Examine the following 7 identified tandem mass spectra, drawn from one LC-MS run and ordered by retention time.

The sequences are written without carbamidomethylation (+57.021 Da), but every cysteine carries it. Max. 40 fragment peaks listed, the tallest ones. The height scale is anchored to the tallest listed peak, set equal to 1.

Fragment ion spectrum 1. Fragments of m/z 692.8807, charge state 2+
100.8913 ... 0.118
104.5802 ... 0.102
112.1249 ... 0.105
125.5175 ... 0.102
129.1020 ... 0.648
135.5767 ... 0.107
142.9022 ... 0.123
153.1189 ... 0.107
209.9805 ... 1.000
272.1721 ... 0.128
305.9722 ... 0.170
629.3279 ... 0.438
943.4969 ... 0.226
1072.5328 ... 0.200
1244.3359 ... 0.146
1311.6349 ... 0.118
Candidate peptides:
1. KAIENVDNTKPR (90%)
Mass error: -0.1 ppm; Bond coverage: 3 of 11
Fragment annotation:
y2: 272.17
y8: 943.50
y9: 1072.53

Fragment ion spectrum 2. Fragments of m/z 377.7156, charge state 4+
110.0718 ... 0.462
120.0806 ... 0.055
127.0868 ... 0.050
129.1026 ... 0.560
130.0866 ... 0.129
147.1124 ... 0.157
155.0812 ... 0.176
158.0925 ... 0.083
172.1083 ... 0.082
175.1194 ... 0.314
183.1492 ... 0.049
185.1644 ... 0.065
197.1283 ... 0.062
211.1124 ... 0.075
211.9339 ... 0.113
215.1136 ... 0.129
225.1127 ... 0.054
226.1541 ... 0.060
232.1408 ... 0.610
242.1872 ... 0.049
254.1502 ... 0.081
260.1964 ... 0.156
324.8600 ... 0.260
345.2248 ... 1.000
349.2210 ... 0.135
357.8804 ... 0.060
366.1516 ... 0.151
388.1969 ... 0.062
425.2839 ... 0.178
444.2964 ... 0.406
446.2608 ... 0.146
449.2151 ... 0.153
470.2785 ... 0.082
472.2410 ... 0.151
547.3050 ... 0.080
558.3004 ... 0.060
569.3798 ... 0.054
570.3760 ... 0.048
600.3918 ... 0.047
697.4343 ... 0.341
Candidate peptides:
1. M(ox)DLHVAKPGVVIGR (90%)
Mass error: -0.5 ppm; Bond coverage: 6 of 13
Fragment annotation:
imm(H): 110.07
internal PG-CO: 127.09
internal PG: 155.08
y1-NH3: 158.09
y1: 175.12
y2-NH3: 215.11
internal KP: 226.15
y2: 232.14
internal PGV: 254.15
y3: 345.22
y7^2: 349.22
y4: 444.30
b4-CH4SO: 449.22
y6: 600.39
y7: 697.43

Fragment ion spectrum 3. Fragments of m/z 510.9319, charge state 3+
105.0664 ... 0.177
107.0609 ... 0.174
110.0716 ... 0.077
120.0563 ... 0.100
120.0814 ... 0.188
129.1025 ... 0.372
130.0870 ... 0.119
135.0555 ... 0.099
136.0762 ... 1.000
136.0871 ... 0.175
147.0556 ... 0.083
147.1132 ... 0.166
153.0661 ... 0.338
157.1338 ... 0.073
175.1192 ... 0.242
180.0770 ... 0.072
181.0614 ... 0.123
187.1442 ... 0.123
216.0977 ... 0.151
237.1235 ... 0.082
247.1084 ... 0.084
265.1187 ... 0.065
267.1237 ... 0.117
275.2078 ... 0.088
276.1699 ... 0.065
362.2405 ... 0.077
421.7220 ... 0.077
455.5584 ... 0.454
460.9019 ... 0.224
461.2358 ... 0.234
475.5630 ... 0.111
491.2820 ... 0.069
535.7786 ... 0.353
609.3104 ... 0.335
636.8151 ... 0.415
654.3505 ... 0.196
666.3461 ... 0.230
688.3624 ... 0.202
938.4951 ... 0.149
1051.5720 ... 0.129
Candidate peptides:
1. SQYTLGNIYESKK (99%)
Mass error: +0.8 ppm; Bond coverage: 8 of 12
Fragment annotation:
y1-H2O: 129.10
y1-NH3: 130.09
imm(Y): 136.08
y1: 147.11
b2: 216.10
y2: 275.21
y3: 362.24
y8-NH3^2: 461.24
y4: 491.28
y5: 654.35
y8: 938.50
y9: 1051.57

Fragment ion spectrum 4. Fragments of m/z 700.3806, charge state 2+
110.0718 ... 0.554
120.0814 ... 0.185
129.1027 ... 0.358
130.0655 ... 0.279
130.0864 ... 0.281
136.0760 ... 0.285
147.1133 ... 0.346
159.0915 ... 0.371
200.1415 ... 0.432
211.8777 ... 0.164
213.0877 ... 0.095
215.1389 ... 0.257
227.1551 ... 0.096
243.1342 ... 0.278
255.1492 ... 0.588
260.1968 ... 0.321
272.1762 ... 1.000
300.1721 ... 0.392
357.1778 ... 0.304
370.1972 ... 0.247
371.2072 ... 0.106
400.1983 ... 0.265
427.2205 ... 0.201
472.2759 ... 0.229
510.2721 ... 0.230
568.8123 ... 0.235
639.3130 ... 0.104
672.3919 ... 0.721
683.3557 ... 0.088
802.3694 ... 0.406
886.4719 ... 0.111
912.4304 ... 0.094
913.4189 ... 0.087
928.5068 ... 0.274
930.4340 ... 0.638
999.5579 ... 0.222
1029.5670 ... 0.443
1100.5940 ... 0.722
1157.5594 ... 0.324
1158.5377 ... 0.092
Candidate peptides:
1. WLATGAQPTEVVK (90%)
Mass error: -2.9 ppm; Bond coverage: 5 of 12
Fragment annotation:
y1-H2O: 129.10
y1-NH3: 130.09
y1: 147.11
imm(W): 159.09
a2: 272.18
b2: 300.17
b3: 371.21
internal PTEV: 427.22
y6: 672.39
y9: 928.51
y10: 1029.57
y11: 1100.59
Likely co-fragmented peptide: IENIQYEFTSR, 2+, precursor 700.35. Ions: b2 243.13, b3 357.18, y5 639.31, y6 802.37, y7 930.43, y9 1157.56

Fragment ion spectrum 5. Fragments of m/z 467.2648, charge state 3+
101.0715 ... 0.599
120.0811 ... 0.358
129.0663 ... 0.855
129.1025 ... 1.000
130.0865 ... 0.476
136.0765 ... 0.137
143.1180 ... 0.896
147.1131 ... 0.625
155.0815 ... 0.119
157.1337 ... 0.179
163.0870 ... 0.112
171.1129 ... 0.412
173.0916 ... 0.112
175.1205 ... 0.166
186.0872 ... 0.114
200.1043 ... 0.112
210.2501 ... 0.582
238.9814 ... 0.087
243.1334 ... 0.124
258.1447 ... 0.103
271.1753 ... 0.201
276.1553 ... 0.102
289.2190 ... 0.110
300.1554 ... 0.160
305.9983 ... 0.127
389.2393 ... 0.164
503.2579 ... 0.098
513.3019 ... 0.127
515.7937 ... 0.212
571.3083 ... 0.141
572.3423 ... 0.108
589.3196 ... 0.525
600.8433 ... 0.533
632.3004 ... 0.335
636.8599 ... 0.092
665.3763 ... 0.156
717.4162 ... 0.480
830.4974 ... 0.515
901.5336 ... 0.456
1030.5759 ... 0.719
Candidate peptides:
1. AGAGIEALKAELEK (99%)
Mass error: +0.5 ppm; Bond coverage: 11 of 13
Fragment annotation:
a2: 101.07
b2: 129.07
y1-H2O: 129.10
y1-NH3: 130.09
internal GI-CO: 143.12
y1: 147.11
internal GI: 171.11
internal GAG: 186.09
b3: 200.10
internal IE: 243.13
y2-H2O: 258.14
y2: 276.16
internal GIE: 300.16
y3: 389.24
y9^2: 515.79
y5-H2O: 571.31
y10^2: 572.34
y5: 589.32
y11^2: 600.84
y6: 717.42
y7: 830.50
y8: 901.53
y9: 1030.58

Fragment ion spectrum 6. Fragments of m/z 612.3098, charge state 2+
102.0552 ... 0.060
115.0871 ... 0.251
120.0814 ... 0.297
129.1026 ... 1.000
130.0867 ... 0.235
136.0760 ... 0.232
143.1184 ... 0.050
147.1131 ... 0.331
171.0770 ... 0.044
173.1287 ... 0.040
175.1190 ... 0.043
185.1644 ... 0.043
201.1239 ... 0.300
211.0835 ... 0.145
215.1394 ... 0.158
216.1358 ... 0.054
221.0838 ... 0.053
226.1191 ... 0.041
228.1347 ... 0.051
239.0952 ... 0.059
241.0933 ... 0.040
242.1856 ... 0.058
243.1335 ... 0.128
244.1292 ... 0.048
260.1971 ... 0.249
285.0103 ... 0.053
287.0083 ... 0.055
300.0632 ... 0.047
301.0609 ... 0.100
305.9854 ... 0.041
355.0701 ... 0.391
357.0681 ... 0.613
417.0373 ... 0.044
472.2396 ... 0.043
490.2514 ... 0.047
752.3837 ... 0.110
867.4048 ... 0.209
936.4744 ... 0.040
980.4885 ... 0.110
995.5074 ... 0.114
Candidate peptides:
1. DLKDYVDDLK (99%)
Mass error: -2.5 ppm; Bond coverage: 6 of 9
Fragment annotation:
y1-H2O: 129.10
y1-NH3: 130.09
imm(Y): 136.08
y1: 147.11
a2: 201.12
y2-H2O: 242.19
y2: 260.20
b4: 472.24
y4: 490.25
y6: 752.38
y7: 867.40
y8: 995.51

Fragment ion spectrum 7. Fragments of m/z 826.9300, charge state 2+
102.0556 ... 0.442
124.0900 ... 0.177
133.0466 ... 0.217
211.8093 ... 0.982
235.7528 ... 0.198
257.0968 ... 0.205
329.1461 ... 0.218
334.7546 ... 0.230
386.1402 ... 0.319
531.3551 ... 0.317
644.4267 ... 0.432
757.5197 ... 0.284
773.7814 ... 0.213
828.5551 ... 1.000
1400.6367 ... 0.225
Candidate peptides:
1. CLESDGYAIISAILK (90%)
Mass error: -2.2 ppm; Bond coverage: 4 of 14
Fragment annotation:
imm(E): 102.06
y5: 531.36
y6: 644.43
y7: 757.52
y8: 828.56

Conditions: The sample originates from Clostridioides difficile 630. Conditions of this sample: strain: 630; material: spores; extract: total spore proteins, urea 8 M. Proteolysis was carried out with trypsin. Precursors were fragmented using HCD; instrument: Q Exactive HF.